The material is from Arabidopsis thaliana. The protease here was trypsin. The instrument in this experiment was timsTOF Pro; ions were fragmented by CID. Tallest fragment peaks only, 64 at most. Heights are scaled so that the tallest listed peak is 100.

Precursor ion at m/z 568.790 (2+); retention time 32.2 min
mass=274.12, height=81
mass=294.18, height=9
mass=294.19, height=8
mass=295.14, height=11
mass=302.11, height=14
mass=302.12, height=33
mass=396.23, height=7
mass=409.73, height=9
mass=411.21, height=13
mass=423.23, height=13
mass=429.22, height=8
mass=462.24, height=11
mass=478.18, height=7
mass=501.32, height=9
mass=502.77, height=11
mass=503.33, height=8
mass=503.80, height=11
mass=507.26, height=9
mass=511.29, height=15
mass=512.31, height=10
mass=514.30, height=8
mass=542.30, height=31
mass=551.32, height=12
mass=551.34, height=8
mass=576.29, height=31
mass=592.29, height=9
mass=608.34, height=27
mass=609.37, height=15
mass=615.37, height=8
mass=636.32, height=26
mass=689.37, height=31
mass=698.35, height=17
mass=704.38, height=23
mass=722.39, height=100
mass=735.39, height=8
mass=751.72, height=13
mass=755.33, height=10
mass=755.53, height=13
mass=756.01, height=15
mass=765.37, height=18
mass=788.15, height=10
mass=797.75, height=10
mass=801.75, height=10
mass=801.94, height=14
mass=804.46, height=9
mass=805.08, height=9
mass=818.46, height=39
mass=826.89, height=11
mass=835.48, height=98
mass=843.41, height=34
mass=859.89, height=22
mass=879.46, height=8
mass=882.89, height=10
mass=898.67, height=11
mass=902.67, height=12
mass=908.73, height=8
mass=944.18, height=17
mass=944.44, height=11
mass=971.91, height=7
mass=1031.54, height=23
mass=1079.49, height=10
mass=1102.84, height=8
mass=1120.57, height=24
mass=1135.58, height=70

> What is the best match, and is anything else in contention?
DWLNGKEFK (confidence 99%)

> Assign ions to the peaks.
a2 at 274.12, y2 at 294.18, b2 at 302.11, y7-NH3^2 at 409.73, y3 at 423.23, internal-NGKE at 429.22, y8-NH3^2 at 502.77, y8^2 at 511.29, y4 at 551.32, y5 at 608.34, y6-H2O at 704.38, y6 at 722.39, y7-NH3 at 818.46, y7 at 835.48, b7 at 843.41

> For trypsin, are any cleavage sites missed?
Missed after K6; count 1.